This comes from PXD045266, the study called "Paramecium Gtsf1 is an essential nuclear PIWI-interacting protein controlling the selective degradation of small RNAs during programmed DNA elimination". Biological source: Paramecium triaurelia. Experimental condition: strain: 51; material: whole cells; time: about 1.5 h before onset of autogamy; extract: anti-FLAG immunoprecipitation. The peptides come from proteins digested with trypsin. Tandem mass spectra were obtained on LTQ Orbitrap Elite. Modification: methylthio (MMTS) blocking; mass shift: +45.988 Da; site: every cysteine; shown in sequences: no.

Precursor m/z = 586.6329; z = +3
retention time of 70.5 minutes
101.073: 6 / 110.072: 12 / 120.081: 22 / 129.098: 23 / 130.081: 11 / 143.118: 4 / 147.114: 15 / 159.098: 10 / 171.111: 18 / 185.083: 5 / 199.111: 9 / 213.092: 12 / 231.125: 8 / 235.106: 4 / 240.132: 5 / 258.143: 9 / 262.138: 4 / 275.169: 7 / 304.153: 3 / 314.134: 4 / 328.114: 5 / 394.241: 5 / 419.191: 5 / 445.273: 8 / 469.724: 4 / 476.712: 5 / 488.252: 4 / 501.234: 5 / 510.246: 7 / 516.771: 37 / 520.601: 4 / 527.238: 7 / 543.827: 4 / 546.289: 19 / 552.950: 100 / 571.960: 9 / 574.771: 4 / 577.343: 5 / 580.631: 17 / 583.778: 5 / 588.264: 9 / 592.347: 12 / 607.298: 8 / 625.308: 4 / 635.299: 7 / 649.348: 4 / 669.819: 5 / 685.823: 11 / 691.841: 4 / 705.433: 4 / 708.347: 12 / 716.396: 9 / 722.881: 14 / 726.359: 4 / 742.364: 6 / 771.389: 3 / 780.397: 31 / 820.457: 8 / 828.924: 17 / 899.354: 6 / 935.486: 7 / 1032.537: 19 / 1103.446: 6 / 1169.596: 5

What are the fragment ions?
147.114 y1 +K, 275.169 y2 +Q, 445.273 y4 +GL, 592.347 y5 +F, 705.433 y6 +I, 820.457 y7 +D, 935.486 y8 +D, 1032.537 y9 +P, 516.771 y9++, 1169.596 y10 +H, 649.348 y11++ +K, 722.881 y12++ +F, 780.397 y13++ +D, 520.601 y13+++, 828.924 y14++ +P, 552.950 y14+++, 199.111 b2 +TP, 314.134 b3 +D, 726.359 b6 +FKH, 469.724 b8++ +PD, 527.238 b9++ +D, 583.778 b10++ +I, 685.823 b12++ +FG, 742.364 b13++ +L, 258.143 y2-NH3, 771.389 y13-H2O++, 708.347 b6-H2O, 574.771 b10-H2O++, 171.111 a2, 580.631 precursor-H2O+++, 328.114 internal-PDD, 488.252 internal-PDFK, 588.264 internal-PDDIF, 625.308 internal-PDFKH, 101.073 immonium Q, 110.072 immonium H, 120.081 immonium F

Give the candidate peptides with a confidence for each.
  TPDFKHPDDIFGLQK (near certain, 99%)